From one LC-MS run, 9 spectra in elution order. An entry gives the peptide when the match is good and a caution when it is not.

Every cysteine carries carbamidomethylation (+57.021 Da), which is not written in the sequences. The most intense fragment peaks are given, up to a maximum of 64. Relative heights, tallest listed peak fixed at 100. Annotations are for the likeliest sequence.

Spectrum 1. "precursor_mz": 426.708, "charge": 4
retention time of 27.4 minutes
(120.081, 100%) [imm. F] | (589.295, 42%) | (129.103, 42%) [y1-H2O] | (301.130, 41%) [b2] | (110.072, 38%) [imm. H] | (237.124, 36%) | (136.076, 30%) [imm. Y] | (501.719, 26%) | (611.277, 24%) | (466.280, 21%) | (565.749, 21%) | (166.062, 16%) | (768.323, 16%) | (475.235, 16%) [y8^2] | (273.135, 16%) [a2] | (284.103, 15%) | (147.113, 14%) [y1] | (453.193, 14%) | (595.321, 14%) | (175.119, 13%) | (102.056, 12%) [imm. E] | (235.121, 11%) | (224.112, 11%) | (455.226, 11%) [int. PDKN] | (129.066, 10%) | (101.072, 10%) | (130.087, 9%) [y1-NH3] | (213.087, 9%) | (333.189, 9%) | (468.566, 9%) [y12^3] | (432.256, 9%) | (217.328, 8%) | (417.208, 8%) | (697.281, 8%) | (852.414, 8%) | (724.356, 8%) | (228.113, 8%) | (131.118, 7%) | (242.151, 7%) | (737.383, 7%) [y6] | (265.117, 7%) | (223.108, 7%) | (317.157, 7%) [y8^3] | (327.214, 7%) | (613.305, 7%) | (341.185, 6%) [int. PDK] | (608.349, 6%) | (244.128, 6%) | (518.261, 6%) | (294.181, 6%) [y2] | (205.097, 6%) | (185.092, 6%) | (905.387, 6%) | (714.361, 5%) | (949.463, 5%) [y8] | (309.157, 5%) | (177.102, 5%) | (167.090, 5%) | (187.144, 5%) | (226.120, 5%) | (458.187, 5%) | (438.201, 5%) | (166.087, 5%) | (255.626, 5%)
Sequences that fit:
* YHPDKNPDEGEKFK	high, 99%
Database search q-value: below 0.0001; Organism: Homo sapiens

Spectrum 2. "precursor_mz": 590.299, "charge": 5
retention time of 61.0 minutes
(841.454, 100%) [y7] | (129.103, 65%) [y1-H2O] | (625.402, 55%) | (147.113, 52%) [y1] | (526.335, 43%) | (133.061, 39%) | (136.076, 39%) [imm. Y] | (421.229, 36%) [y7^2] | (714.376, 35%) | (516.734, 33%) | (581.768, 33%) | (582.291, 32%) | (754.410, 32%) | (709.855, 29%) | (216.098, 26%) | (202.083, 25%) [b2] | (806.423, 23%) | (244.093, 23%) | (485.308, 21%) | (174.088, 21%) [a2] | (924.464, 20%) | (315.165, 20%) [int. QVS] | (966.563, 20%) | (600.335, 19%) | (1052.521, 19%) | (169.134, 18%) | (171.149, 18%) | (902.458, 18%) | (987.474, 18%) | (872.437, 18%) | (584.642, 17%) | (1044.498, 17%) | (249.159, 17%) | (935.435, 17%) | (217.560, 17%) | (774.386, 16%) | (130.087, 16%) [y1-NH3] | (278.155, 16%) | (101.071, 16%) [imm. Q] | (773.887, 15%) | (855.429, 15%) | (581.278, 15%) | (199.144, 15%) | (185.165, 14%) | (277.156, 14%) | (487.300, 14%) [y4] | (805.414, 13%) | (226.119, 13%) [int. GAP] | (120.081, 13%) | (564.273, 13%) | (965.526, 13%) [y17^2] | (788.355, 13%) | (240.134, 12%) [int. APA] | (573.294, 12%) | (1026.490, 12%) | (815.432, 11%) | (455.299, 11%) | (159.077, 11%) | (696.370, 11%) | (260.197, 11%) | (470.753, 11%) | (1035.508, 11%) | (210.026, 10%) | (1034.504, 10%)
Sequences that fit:
* NSYGAPAEDIKHNQVSAQPVPQEPSRK	low, 60%

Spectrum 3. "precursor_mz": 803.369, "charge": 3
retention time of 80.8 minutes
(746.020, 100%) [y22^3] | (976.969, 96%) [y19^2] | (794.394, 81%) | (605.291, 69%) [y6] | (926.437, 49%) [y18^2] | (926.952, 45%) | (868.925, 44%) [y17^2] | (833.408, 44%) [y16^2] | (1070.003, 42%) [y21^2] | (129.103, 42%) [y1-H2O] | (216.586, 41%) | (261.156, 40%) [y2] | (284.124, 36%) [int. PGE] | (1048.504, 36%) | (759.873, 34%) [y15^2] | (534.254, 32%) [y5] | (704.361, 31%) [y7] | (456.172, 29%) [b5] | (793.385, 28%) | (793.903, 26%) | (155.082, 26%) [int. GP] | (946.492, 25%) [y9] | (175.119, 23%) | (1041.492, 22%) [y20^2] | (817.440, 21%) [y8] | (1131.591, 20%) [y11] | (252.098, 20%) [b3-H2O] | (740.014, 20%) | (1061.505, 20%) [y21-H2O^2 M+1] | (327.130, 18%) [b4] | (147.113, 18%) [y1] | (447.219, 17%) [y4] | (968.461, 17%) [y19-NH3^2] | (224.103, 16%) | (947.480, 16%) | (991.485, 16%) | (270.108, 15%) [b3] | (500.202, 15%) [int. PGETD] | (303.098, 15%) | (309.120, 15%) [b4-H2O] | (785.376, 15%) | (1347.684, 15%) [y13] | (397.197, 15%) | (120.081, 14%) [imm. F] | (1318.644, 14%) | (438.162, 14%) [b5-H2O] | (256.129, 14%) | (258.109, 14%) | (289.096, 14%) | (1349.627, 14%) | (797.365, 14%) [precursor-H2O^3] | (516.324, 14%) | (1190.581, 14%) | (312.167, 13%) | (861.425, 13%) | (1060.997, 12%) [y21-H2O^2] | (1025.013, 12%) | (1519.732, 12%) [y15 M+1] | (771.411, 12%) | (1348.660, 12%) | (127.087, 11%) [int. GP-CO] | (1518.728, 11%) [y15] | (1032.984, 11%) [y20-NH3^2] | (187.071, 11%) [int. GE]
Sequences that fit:
* DGPGETDAFGNSEGKELVASGENK	high, 99%
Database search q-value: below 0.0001; Organism: Homo sapiens

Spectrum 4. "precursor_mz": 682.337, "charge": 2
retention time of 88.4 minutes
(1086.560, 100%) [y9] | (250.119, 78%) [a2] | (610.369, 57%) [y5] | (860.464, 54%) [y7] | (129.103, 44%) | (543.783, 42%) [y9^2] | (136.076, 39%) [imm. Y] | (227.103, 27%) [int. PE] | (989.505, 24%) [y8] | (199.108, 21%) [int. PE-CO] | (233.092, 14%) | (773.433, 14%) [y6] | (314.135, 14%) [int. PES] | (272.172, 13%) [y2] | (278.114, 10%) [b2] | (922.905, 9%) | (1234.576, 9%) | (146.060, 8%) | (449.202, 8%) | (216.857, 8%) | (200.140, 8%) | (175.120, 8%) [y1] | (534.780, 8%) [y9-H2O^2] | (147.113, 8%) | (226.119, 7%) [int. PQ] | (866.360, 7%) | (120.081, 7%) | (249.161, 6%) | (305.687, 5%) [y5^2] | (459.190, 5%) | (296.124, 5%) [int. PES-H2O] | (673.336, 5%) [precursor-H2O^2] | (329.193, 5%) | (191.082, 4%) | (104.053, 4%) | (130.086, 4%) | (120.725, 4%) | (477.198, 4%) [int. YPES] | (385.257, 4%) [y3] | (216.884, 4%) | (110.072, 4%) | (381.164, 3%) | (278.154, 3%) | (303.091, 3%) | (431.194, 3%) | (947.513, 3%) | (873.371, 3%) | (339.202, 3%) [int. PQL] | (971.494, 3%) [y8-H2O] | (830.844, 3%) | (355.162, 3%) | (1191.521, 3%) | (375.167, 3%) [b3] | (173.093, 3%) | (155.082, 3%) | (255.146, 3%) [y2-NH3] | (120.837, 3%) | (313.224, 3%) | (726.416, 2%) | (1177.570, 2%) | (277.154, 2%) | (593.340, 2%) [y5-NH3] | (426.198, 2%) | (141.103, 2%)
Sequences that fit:
* NYPESYPQLPR	high, 99%
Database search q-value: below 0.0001; Organism: Homo sapiens

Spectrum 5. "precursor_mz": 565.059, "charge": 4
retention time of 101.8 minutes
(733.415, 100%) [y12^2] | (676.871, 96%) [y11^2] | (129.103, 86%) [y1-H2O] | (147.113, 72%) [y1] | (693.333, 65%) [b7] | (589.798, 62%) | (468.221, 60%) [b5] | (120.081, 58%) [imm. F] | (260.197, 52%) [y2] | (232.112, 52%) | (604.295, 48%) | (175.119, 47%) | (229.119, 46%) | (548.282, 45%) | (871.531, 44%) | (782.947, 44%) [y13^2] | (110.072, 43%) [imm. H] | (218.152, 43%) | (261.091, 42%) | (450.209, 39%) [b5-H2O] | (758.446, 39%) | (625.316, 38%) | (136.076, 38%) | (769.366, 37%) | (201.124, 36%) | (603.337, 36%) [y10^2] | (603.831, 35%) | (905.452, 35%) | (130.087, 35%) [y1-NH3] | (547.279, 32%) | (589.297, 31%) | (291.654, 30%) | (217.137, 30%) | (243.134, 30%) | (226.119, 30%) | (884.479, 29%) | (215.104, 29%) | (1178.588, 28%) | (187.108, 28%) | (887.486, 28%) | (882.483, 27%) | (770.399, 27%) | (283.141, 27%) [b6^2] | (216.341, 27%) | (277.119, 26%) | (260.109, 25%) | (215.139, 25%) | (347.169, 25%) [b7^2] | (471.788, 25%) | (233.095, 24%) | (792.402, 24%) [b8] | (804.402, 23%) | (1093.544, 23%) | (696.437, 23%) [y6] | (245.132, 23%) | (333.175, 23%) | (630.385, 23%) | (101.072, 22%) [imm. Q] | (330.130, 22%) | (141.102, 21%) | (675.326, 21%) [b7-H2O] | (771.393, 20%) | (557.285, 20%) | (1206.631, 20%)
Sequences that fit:
* ASHTAPQVLFSHREPPLELK	fairly high, 90%
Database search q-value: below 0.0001; Organism: Homo sapiens

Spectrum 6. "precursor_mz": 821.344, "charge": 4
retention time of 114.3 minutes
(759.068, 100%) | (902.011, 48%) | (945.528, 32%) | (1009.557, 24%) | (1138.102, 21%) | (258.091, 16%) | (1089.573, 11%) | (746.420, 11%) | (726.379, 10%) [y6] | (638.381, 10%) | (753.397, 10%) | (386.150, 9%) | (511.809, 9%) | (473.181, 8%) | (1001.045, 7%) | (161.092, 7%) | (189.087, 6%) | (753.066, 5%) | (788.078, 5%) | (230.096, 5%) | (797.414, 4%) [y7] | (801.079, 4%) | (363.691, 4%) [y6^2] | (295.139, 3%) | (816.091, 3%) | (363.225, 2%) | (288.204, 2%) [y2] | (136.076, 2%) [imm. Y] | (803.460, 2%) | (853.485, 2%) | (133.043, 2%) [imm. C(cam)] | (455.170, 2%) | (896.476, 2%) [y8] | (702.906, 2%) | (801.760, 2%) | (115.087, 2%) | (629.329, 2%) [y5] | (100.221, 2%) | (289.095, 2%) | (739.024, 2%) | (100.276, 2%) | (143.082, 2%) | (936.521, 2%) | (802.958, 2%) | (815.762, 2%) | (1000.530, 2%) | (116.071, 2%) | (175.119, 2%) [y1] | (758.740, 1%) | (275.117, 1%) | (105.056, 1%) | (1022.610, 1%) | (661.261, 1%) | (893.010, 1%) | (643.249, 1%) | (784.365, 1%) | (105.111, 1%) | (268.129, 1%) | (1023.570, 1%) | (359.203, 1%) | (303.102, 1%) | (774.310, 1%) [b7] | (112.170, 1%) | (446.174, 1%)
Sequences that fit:
* GQCEEGLCVCEEGYQGPDCSAVAPPEDLR	fairly high, 90%
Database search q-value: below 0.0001; Organism: Homo sapiens

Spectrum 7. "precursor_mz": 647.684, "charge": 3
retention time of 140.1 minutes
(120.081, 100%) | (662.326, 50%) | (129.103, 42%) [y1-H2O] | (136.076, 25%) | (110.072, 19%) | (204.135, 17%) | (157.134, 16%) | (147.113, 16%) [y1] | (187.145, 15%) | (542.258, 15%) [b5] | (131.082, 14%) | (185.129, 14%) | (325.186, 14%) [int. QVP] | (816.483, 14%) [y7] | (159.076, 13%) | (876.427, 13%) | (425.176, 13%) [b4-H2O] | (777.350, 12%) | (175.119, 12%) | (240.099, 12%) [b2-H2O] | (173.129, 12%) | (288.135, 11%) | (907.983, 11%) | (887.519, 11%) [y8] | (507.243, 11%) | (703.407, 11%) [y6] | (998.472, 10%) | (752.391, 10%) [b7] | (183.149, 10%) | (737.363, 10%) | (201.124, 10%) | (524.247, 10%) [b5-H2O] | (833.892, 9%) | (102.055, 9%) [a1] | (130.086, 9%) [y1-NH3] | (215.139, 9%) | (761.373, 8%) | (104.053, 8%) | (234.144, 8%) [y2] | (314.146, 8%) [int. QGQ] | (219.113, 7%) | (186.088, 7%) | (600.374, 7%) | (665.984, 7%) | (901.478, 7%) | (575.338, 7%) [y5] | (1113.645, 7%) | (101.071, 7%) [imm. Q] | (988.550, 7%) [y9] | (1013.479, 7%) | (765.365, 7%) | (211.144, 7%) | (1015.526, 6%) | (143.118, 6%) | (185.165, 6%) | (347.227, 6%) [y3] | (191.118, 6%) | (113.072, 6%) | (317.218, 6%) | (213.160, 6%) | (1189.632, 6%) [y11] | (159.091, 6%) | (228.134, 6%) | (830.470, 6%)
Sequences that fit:
* EQGQVPLNSTALQDIISK	high, 99%
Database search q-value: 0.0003; Organism: Homo sapiens

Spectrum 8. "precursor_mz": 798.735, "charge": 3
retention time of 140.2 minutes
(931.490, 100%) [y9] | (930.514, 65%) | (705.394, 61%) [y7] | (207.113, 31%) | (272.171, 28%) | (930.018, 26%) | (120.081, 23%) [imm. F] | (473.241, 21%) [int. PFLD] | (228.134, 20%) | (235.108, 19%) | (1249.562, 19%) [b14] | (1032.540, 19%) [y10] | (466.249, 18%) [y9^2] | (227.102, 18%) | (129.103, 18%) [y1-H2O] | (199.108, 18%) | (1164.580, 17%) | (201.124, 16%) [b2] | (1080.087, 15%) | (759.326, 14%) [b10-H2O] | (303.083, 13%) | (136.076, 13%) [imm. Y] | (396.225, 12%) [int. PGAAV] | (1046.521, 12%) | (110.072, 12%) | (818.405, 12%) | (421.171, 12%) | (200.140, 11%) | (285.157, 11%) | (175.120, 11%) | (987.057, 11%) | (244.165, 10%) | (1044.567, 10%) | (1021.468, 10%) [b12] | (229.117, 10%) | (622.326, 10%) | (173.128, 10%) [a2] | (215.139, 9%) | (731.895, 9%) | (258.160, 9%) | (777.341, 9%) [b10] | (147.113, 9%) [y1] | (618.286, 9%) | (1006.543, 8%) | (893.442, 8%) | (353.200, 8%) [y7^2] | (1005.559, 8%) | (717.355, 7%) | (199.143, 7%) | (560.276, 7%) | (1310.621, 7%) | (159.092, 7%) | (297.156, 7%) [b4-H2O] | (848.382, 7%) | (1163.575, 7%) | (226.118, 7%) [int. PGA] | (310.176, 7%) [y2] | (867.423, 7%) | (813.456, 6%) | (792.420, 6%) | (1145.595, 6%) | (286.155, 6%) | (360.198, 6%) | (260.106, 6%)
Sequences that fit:
* ISGGSGSGSSPFLDLTPEPGAAVYK	fairly high, 90%
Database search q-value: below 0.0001; Organism: Homo sapiens
Likely co-fragmented peptide: SFADLPHRPLLVDLTVEEGQR (3+, m/z 798.09): 175.12 y1; 235.11 b2; 360.20 y3; 421.17 b4; 618.29 y5; 717.36 y6; 818.41 y7

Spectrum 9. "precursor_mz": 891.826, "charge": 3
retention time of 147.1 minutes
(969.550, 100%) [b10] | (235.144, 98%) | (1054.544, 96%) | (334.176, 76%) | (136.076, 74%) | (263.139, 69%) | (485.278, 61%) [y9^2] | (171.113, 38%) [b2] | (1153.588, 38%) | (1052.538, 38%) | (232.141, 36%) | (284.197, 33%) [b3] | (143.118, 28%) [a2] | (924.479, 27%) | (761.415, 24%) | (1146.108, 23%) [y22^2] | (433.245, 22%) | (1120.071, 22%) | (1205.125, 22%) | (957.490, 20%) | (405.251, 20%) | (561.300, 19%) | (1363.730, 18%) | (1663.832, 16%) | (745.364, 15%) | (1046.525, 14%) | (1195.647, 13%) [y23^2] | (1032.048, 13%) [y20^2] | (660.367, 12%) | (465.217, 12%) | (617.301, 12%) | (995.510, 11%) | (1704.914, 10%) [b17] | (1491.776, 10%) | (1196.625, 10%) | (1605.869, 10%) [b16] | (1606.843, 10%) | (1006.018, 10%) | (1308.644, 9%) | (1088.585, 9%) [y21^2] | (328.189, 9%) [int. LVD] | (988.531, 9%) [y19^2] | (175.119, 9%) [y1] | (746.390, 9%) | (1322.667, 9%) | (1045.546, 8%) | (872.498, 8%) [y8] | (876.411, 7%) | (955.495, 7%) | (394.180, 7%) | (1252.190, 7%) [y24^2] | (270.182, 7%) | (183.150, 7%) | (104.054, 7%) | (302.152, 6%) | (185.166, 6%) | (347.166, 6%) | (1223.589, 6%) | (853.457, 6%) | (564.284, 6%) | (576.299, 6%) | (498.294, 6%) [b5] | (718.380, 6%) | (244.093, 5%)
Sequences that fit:
* AVLVDLSGTLHIEDAAVPGAQEALKR	fairly high, 90%
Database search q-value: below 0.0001; Organism: Homo sapiens
Likely co-fragmented peptide: YVAVMPPHIGDQPLTGAYTVTLDGR (3+, m/z 891.13): 232.14 y2; 263.14 b2; 334.18 b3; 347.17 y3; 433.25 b4; 561.30 y5; 564.28 b5; 660.37 y6; 761.42 y7; 924.48 y8; 995.51 y9; 1052.54 y10; 1153.59 y11; 1308.64 b12; 1363.73 y13; 1491.78 y14; 1663.83 y16

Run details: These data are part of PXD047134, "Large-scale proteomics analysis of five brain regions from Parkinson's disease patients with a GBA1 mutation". Organism: Homo sapiens. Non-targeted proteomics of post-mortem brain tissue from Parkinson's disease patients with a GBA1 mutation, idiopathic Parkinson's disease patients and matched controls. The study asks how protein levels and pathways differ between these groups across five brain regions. Sample conditions: material: brain tissue; clinical group: idiopathic Parkinson's disease. Enzymatic digestion was performed using trypsin. For these measurements the instrument was Q Exactive HF and fragmentation was done by HCD.